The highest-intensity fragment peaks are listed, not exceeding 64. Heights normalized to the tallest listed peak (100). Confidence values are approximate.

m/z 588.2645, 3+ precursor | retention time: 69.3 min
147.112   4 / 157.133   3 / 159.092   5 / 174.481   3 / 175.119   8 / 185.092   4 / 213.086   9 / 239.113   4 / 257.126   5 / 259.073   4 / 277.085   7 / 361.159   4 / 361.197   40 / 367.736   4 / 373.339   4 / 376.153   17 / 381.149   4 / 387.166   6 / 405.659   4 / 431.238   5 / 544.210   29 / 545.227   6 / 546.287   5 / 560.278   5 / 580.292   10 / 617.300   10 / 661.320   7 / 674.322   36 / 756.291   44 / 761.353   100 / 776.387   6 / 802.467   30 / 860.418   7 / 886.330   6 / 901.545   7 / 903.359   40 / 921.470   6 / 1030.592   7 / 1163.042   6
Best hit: HDQYPDFVSGGEQQR, probability 0.99
Formula: C75H107N23O27; Precursor error: +0.6 ppm; Explained intensity: 61%; Taxon: Bdellovibrio bacteriovorus; Precursor neutral mass: 1761.772 Da; Residues the ladder does not order: H1-Q3, P5-D6
Ions assigned:
- 175.119: y1 +R
- 431.238: y3 +QQ
- 560.278: y4 +E
- 617.300: y5 +G
- 674.322: y6 +G
- 761.353: y7 +S
- 860.418: y8 +V
- 381.149: b3 +HDQ
- 544.210: b4 +Y
- 756.291: b6 +PD
- 903.359: b7 +F
- 545.227: b9^2 +VS
- 886.330: b7-NH3
- 185.092: internal-PD-CO
- 213.086: internal-PD

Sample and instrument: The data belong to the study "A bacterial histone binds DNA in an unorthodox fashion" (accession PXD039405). Experimental condition: organism: Bdellovibrio bacteriovorus; material: cells; extract: whole cell extract; method: Q Exactive, HCD, 120 min gradient. The proteins underwent trypsin digestion. The data were collected using HCD fragmentation.